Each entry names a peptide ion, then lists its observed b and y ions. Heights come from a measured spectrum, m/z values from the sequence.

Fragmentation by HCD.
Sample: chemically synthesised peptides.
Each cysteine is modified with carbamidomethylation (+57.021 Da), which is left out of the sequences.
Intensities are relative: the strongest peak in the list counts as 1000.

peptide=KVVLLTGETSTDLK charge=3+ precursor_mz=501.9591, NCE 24
147.113 / 338 y1
260.197 / 402 y2
327.239 / 61 b3
327.731 / 53 b6^2+
332.679 / 233 y6^2+
440.323 / 454 b4
476.235 / 98 y9^2+
553.407 / 820 b5
563.304 / 498 y5
654.455 / 248 b6
664.351 / 1000 y6
711.476 / 268 b7
793.394 / 244 y7
840.519 / 288 b8
850.415 / 454 y8

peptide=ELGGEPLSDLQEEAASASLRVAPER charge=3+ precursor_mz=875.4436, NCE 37
175.119 / 446 y1
243.134 / 152 b2
357.177 / 75 b4
401.214 / 125 y3
472.251 / 72 y4
543.307 / 62 y10^2+
571.320 / 94 y5
578.825 / 73 y11^2+
614.344 / 117 y12^2+
678.865 / 193 y13^2+
743.386 / 220 y14^2+
807.416 / 202 y15^2+
863.958 / 569 y16^2+
921.471 / 266 y17^2+
964.987 / 431 y18^2+
1021.529 / 174 y19^2+
1070.056 / 1000 y20^2+
1191.598 / 141 y23^2+

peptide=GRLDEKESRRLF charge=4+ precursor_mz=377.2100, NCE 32
166.086 / 61 y1
214.130 / 214 b2
221.624 / 5 b4^2+
279.170 / 10 y2
286.145 / 7 b5^2+
296.190 / 7 y4^2+
312.519 / 14 y7^3+
327.214 / 79 b3
339.706 / 367 y5^2+
350.193 / 130 b6^2+
355.533 / 36 y8^3+
357.856 / 2 b9^3+
393.875 / 4 y9^3+
404.227 / 595 y6^2+
409.890 / 7 b10^3+
414.714 / 17 b7^2+
431.570 / 3 y10^3+
435.271 / 22 y3
442.241 / 1000 b4
447.585 / 8 b11^3+
468.275 / 272 y7^2+
483.604 / 4 y11^3+
532.796 / 69 y8^2+
536.281 / 3 b9^2+
571.283 / 41 b5
590.309 / 32 y9^2+
646.852 / 5 y10^2+
678.405 / 5 y5
699.378 / 6 b6
828.421 / 2 b7

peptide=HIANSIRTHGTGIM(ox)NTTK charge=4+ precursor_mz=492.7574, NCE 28
147.113 / 272 y1
248.160 / 175 y2
251.150 / 428 b2
305.647 / 80 y5^2+
344.190 / 359 b9^3+
349.208 / 110 y3
362.189 / 80 y6^2+
363.197 / 410 b10^3+
390.700 / 38 y7^2+
396.879 / 556 b11^3+
415.886 / 420 b12^3+
441.223 / 112 y8^2+
453.581 / 235 b13^3+
463.251 / 352 y4
469.734 / 74 y9^2+
502.593 / 233 b14^3+
515.781 / 437 b9^2+
523.262 / 40 b5
538.264 / 30 y10^2+
540.607 / 156 b15^3+
544.291 / 292 b10^2+
573.293 / 285 y16^3+
574.290 / 85 b16^3+
594.815 / 161 b11^2+
610.286 / 1000 y5
610.988 / 243 y17^3+
623.326 / 710 b12^2+
666.838 / 38 y12^2+
679.868 / 174 b13^2+
723.371 / 184 y6
723.380 / 184 y13^2+
753.386 / 110 b14^2+
766.896 / 38 y14^2+
780.392 / 588 y7
823.918 / 36 y15^2+
859.436 / 59 y16^2+
881.440 / 102 y8
938.461 / 38 y9

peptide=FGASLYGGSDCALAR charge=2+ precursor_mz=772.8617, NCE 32
175.119 / 55 y1
205.097 / 193 b2
246.156 / 38 y2
276.134 / 106 b3
359.240 / 17 y3
363.166 / 71 b4
476.250 / 42 b5
535.240 / 35 y10^2+
590.308 / 188 y5
639.314 / 6 b6
705.335 / 49 y6
792.367 / 70 y7
849.388 / 196 y8
906.410 / 997 y9
1069.473 / 1000 y10
1182.557 / 183 y11
1269.589 / 111 y12
1340.626 / 18 y13
1397.648 / 16 y14

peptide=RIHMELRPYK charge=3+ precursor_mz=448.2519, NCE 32
147.113 / 283 y1
204.129 / 296 b3^2+
269.650 / 70 b4^2+
270.192 / 253 b2
310.176 / 65 y2
334.171 / 159 b5^2+
338.711 / 136 y5^2+
390.713 / 21 b6^2+
403.232 / 21 y6^2+
407.251 / 1000 b3
468.752 / 237 y7^2+
468.763 / 237 b7^2+
537.282 / 67 y8^2+
538.292 / 80 b4
563.330 / 81 y4
593.824 / 9 y9^2+
598.821 / 242 b9^2+
667.334 / 169 b5
676.414 / 308 y5
780.419 / 23 b6
805.457 / 301 y6
936.497 / 129 y7
1073.556 / 8 y8

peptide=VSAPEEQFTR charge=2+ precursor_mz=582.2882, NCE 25
175.119 / 10 y1
187.108 / 64 b2
258.145 / 23 b3
276.167 / 14 y2
355.198 / 3 b4
405.193 / 2 y6^2+
423.235 / 19 y3
453.719 / 1000 y7^2+
484.240 / 3 b5
489.238 / 407 y8^2+
532.754 / 18 y9^2+
551.294 / 22 y4
613.283 / 2 b6
680.336 / 29 y5
741.341 / 1 b7
809.379 / 26 y6
888.410 / 2 b8
906.432 / 242 y7
977.469 / 56 y8
989.457 / 1 b9
1064.501 / 44 y9

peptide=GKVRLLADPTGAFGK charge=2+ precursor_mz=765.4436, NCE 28
147.113 / 113 y1
186.124 / 43 b2
204.134 / 239 y2
351.203 / 263 y3
422.240 / 54 y4
441.293 / 45 b4
479.261 / 102 y5
526.317 / 19 b10^2+
554.827 / 71 b11^2+
590.346 / 216 b12^2+
663.880 / 97 b13^2+
667.461 / 45 b6
677.362 / 759 y7
692.391 / 71 b14^2+
738.498 / 66 b7
792.389 / 54 y8
853.525 / 1000 b8
863.426 / 22 y9
1051.626 / 31 b10
1108.647 / 39 b11
1179.684 / 160 b12
1326.753 / 85 b13
1383.774 / 34 b14

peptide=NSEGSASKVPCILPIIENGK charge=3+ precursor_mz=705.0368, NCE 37
147.113 / 193 y1
202.082 / 265 b2
204.134 / 116 y2
318.177 / 267 y3
331.125 / 137 b3
385.724 / 121 y7^2+
447.220 / 249 y4
560.304 / 355 y5
627.350 / 71 y11^2+
673.388 / 106 y6
761.342 / 59 b8
770.441 / 1000 y7
860.411 / 160 b9
883.525 / 132 y8
1253.692 / 230 y11

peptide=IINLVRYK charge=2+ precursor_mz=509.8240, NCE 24
147.113 / 35 y1
227.175 / 306 b2
310.176 / 36 y2
341.218 / 167 b3
355.240 / 5 b6^2+
396.740 / 231 y6^2+
453.282 / 220 y7^2+
454.302 / 44 b4
466.277 / 65 y3
565.346 / 210 y4
678.430 / 151 y5
709.472 / 35 b6
792.473 / 1000 y6
872.535 / 32 b7
905.557 / 96 y7

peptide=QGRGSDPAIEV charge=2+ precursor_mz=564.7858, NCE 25
118.086 / 32 y1
247.129 / 339 y2
349.664 / 53 b7^2+
360.213 / 86 y3
385.183 / 478 b8^2+
441.725 / 490 b9^2+
486.242 / 7 b5
506.246 / 626 b10^2+
528.303 / 95 y5
601.269 / 340 b6
698.322 / 21 b7
769.359 / 883 b8
882.443 / 1000 b9
1011.485 / 74 b10

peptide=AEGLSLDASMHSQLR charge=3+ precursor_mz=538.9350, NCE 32
175.119 / 128 y1
201.087 / 684 b2
258.108 / 489 b3
288.203 / 50 y2
320.680 / 89 y5^2+
371.193 / 29 b4
386.200 / 44 y6^2+
416.262 / 68 y3
429.716 / 103 y7^2+
465.235 / 315 y8^2+
503.294 / 330 y4
522.748 / 487 y9^2+
579.290 / 377 y10^2+
622.806 / 1000 y11^2+
640.353 / 426 y5
679.348 / 109 y12^2+
686.336 / 7 b7
707.859 / 678 y13^2+
771.393 / 237 y6
772.380 / 111 y14^2+
858.425 / 377 y7
929.462 / 279 y8
1044.489 / 436 y9
1157.573 / 67 y10
1244.605 / 78 y11

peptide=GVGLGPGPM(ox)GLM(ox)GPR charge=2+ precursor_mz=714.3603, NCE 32
157.097 / 66 b2
175.119 / 15 y1
214.119 / 271 b3
272.172 / 22 y2
327.203 / 29 b4
329.193 / 82 y3
384.224 / 37 b5
397.188 / 3 y7^2+
445.715 / 212 y8^2+
474.225 / 89 y9^2+
476.229 / 57 y4
481.277 / 6 b6
522.752 / 1000 y10^2+
538.298 / 9 b7
551.263 / 589 y11^2+
589.313 / 17 y5
607.805 / 35 y12^2+
636.315 / 37 y13^2+
646.334 / 102 y6
685.850 / 3 y14^2+
782.387 / 3 b9
793.370 / 20 y7
890.422 / 92 y8
947.444 / 89 y9
952.492 / 3 b11
1044.496 / 167 y10
1099.527 / 3 b12
1101.518 / 164 y11
1214.602 / 4 y12
1271.624 / 11 y13

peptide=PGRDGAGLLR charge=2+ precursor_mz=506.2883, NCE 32
155.081 / 59 b2
175.119 / 1000 y1
288.203 / 62 y2
306.148 / 33 b7^2+
311.183 / 132 b3
362.690 / 90 b8^2+
419.233 / 46 b9^2+
426.210 / 223 b4
429.251 / 92 y8^2+
457.762 / 90 y9^2+
458.309 / 59 y4
554.268 / 42 b6
586.367 / 494 y6
611.290 / 169 b7
701.394 / 333 y7
724.374 / 506 b8
837.458 / 367 b9